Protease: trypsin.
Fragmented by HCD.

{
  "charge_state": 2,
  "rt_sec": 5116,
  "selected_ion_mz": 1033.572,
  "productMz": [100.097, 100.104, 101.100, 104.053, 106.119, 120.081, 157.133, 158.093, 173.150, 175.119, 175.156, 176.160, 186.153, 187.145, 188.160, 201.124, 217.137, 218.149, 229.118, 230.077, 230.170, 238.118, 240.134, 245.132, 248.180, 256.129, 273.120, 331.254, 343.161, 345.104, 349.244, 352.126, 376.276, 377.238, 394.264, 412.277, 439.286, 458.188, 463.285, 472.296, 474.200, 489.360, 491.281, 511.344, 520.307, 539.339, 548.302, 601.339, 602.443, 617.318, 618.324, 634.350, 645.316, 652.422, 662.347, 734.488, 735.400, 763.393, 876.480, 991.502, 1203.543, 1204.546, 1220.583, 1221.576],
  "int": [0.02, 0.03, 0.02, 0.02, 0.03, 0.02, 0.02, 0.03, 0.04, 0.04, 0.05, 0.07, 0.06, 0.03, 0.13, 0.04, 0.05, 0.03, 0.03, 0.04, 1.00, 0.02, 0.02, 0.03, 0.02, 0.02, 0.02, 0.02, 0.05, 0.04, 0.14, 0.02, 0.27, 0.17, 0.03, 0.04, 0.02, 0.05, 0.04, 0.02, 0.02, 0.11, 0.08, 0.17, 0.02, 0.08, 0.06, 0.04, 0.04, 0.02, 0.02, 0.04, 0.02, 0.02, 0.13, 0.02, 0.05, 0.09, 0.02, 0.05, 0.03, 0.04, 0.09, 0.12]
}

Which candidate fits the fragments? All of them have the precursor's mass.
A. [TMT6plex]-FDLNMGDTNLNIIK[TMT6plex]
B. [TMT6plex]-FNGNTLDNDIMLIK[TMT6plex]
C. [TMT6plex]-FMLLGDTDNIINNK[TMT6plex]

Best fit: B

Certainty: 99%
Interpreted peaks:
| m/z | ion |
|---|---|
| 376.276 | y1 |
| 489.360 | y2 |
| 602.443 | y3 |
| 377.238 | b1 |
| 491.281 | b2 |
| 548.302 | b3 |
| 662.347 | b4 |
| 763.393 | b5 |
| 876.480 | b6 |
| 991.502 | b7 |
| 1220.583 | b9 |
| 645.316 | b4-NH3 |
| 1203.543 | b9-NH3 |
| 349.244 | a1 |
| 463.285 | a2 |
| 520.307 | a3 |
| 634.350 | a4 |
| 735.400 | a5 |
| 273.120 | internal-GNT |
| 343.161 | internal-LDN |
| 345.104 | internal-DND |
| 458.188 | internal-LDND |
| 474.200 | internal-NDIM |
| 104.053 | imm(M) |
| 120.081 | imm(F) |
| 230.170 | tag ion |
| 1204.546 | b9-NH3 13C |
| 1221.576 | b9 13C |